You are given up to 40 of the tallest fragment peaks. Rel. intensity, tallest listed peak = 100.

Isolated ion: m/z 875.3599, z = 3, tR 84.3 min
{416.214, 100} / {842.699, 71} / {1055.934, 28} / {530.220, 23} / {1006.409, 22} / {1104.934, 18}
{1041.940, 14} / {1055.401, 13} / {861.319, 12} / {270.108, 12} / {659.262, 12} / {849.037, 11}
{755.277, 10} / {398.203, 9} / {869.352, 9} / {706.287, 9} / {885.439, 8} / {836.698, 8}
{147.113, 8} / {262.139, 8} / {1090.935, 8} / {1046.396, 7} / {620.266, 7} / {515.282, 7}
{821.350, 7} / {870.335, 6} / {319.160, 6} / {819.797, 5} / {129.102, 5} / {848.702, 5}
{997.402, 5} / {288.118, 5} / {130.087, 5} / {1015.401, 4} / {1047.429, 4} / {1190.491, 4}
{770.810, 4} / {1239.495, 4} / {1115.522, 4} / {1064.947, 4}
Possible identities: {"REEDEPEERS[+79.9663]GDETPGSEVPGDK": "near certain"}
Formula: C101H159N30O50P
Theoretical neutral mass: 2623.0559 Da
Mass error: +0.8 ppm
Explained intensity: 83%
Backbone bonds with an ion: 10 of 22
Protein match: Heterogeneous nuclear ribonucleoprotein U-like protein 2 (HNRNPUL2, Q1KMD3)
Species: Homo sapiens
Annotation: y1 (147.113) | y2 (262.139) | y3 (319.160) | y4 (416.214) | y5 (515.282) | y9 (885.439) | y11 (1115.522) | b4 (530.220) | b5 (659.262) | b12²⁺ (755.277) | b13²⁺ (819.797) | b18²⁺ (1055.401) | b19²⁺ (1104.934) | y1-H2O (129.102) | y1-NH3 (130.087) | y4-H2O (398.203) | b10-H3PO4²⁺ (620.266) | b12-H3PO4²⁺ (706.287) | b13-H3PO4²⁺ (770.810) | b14-H2O²⁺ (861.319) | b18-H3PO4²⁺ (1006.409) | b18-H2O²⁺ (1046.396) | b19-H3PO4²⁺ (1055.934) | b22-H3PO4²⁺ (1190.491) | prec-H3PO4³⁺ (842.699) | prec-H2O³⁺ (869.352) | internal-PGD (270.108)

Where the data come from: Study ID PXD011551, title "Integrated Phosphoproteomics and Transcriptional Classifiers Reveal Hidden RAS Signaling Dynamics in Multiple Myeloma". Sample source (organism): Homo sapiens. The sample: health: multiple myeloma; strain: MM.1S; extract: phosphopeptide enrichment (Fe3+-IMAC). Protein digestion was performed with trypsin. Instrument used: Q Exactive Plus. Fragmentation used: HCD.